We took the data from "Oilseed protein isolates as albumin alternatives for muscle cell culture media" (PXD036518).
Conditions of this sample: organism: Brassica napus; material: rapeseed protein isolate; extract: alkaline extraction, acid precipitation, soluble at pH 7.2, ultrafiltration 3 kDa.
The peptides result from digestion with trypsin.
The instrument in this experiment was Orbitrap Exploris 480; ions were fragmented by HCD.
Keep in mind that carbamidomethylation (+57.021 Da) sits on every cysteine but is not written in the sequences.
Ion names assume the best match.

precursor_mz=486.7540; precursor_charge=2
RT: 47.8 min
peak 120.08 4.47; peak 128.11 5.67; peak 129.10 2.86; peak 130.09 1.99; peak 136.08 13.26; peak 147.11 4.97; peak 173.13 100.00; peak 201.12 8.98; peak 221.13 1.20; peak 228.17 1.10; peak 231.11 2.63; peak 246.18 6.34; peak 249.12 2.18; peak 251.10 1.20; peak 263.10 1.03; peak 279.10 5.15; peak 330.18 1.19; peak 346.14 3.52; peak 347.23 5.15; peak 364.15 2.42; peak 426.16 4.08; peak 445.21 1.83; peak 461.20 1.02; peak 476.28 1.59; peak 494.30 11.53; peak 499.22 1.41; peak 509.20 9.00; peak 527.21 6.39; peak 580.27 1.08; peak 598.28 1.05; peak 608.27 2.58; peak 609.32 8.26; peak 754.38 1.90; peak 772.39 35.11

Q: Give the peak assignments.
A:
- a2, 173.13
- y6, 772.39
- imm. Y, 136.08
- y4, 494.30
- b2, 201.12
- y5, 609.32
- int(YDFT), 527.21
- y2, 246.18
- y3, 347.23
- int(YD), 279.10
- y1, 147.11
- imm. F, 120.08
- int(YDF), 426.16
- int(DFT-H2O), 346.14
- y1-H2O, 129.10
- int(FT-H2O), 231.11
- b5-H2O, 608.27
- int(DFT), 364.15
- int(FT), 249.12
- y1-NH3, 130.09
- y6-H2O, 754.38
- y4-H2O, 476.28
- int(YD-CO), 251.10
- int(FT-CO), 221.13
- y2-H2O, 228.17
- int(DF), 263.10
- b4-H2O, 461.20

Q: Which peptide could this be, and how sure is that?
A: SIYDFTVK (confident)

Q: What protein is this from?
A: Probable phospholipid hydroperoxide glutathione peroxidase (O49069, Gossypium hirsutum), residues 10 to 17; it is shared, with other genes numbering 10.